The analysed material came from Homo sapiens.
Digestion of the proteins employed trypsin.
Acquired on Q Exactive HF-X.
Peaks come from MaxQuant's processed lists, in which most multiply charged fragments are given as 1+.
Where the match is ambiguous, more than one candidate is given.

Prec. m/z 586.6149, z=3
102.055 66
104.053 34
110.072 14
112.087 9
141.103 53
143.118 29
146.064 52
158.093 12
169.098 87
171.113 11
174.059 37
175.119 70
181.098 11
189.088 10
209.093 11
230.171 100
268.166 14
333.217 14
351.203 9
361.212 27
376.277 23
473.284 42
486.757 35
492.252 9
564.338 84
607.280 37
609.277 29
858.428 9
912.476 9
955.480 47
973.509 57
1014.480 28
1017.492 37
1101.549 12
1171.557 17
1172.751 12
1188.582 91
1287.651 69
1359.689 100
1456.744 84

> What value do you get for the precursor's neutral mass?
Result 1756.823 Da; calc: (m/z − 1.00728) × 3.

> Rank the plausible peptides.
#1 [Acetyl]-MEPAVSEPMRDQVAR (0.99)

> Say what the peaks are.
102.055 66 immonium E
104.053 34 immonium M
110.072 14 none
112.087 9 immonium R-NH3
141.103 53 none
143.118 29 none
146.064 52 a(1)+
158.093 12 y(1)-NH3+
169.098 87 none
171.113 11 none
174.059 37 b(1)+
175.119 70 y(1)+
181.098 11 none
189.088 10 none
209.093 11 none
230.171 100 none
268.166 14 int(PAV)
333.217 14 none
351.203 9 none
361.212 27 none
376.277 23 none
473.284 42 y(4)+
486.757 35 y(8)++
492.252 9 none
564.338 84 none
607.280 37 none
609.277 29 none
858.428 9 y(7)-NH3+
912.476 9 none
955.480 47 y(8)-NH3+
973.509 57 none
1014.480 28 none
1017.492 37 none
1101.549 12 y(9)+
1171.557 17 y(10)-NH3+
1172.751 12 none
1188.582 91 y(10)+
1287.651 69 y(11)+
1359.689 100 none
1456.744 84 none

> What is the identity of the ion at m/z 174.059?
m/z 174.059 is due to b(1)+, that is, the first residue (M), charge 1+.